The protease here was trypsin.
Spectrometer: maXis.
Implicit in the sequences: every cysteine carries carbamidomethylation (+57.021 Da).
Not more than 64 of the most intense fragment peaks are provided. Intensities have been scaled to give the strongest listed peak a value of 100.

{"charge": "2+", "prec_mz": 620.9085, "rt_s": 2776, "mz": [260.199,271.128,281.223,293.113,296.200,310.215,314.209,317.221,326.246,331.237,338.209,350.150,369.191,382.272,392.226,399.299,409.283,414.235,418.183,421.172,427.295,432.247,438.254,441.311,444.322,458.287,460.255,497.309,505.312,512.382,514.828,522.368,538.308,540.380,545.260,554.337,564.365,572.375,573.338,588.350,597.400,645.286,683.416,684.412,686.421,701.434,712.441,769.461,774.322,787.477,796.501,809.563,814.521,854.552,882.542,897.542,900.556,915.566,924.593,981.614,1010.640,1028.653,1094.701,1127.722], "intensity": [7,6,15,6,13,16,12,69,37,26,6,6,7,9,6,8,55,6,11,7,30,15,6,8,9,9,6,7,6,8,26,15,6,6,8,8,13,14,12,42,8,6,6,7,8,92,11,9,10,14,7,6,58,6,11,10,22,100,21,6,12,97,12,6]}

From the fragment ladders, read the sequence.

At charge 2+, a precursor m/z of 620.9085 gives a neutral mass of 1239.802 Da.

Starting from water plus a proton (19.018), the y series reads from the C-terminus:
y2 260.199: +241.181 = a gap that may be K + L/I (this step gives no order)
y3 317.221: +57.022 = G
y4 432.247: +115.026 = D
y5 588.350: +156.103 = R
y6 701.434: +113.084 = L/I
y7 814.521: +113.087 = L/I
y8 915.566: +101.045 = T
y9 1028.653: +113.087 = L/I
y10 1127.722: +99.069 = V
Interval from the last y ion to the full peptide (MH+): 113.09 = L/I

We read the b series from the N-terminus, starting from a proton (1.007):
b 326.246: +325.239 = an unread stretch
b 427.295: +101.049 = T
b 540.380: +113.085 = L/I
b 809.563: +269.183 = a gap that may be L/I + R (this step gives no order)
b 924.593: +115.030 = D
b 981.614: +57.021 = G
b 1094.701: +113.087 = L/I
From the end of the b ladder to the whole peptide (MH+, less water): 128.10 = K

The spectrum is assigned to IVLTIIRDGLK, calculated mass 1239.791 Da. The steps do not tell L from I, so the letters chosen there are not shown by the ladders.

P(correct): 0.99
Peak identities:
mz,ion
260.199,y2
296.200,VLT-H2O internal
314.209,VLT internal
317.221,y3
326.246,b3
399.299,a4
409.283,b4-H2O
414.235,y4-H2O
427.295,b4
432.247,y4
441.311,LTII internal
458.287,y8²⁺
512.382,a5
514.828,y9²⁺
522.368,b5-H2O
540.380,b5
564.365,y10²⁺
588.350,y5
684.412,y6-NH3
701.434,y6
796.501,y7-H2O
809.563,b7
814.521,y7
915.566,y8
924.593,b8
981.614,b9
1010.640,y9-H2O
1028.653,y9
1094.701,b10
1127.722,y10